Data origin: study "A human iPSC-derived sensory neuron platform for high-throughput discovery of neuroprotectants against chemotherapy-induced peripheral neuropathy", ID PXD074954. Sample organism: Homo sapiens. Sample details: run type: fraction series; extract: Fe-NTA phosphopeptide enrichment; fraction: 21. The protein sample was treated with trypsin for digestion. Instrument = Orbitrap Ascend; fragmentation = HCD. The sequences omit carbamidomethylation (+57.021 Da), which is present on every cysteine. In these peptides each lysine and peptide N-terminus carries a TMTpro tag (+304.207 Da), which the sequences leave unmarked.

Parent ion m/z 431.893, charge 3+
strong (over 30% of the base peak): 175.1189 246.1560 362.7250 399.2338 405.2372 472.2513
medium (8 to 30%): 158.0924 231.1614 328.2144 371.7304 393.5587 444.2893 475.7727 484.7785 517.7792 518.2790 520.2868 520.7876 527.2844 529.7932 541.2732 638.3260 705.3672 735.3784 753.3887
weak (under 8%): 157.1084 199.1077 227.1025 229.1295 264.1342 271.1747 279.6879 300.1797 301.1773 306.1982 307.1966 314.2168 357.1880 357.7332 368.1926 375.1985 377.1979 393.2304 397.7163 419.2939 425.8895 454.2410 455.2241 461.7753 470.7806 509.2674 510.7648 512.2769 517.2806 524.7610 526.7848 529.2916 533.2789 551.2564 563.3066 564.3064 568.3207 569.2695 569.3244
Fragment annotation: 175.1189 = y1 +R, 246.1560 = y2 +A, 375.1985 = y3 +E, 472.2513 = y4 +P, 231.1614 = b1++ +R, 279.6879 = b2++ +P, 328.2144 = b3++ +P, 524.7610 = b6++ +S(+79.97)PE, 157.1084 = y1-H2O, 158.0924 = y1-NH3, 229.1295 = y2-NH3, 357.1880 = y3-H2O, 454.2410 = y4-H2O, 455.2241 = y4-NH3, 541.2732 = y5-H3PO4, 638.3260 = y6-H3PO4, 735.3784 = y7-H3PO4, 368.1926 = y7-H3PO4++, 271.1747 = b2-NH3++, 362.7250 = b4-H3PO4++, 475.7727 = b6-H3PO4++, 399.2338 = precursor-H3PO4+++, 425.8895 = precursor-H2O+++, 199.1077 = int PE-CO, 227.1025 = int PE
Interpretation: RPPS(+79.97)PEAR, probability 0.99
Mods: phosphorylation on S4 | Elemental formula: C46[13C]7H90N15[15N]2O18P | Explained intensity: 59% | Measured neutral mass: 1292.657 Da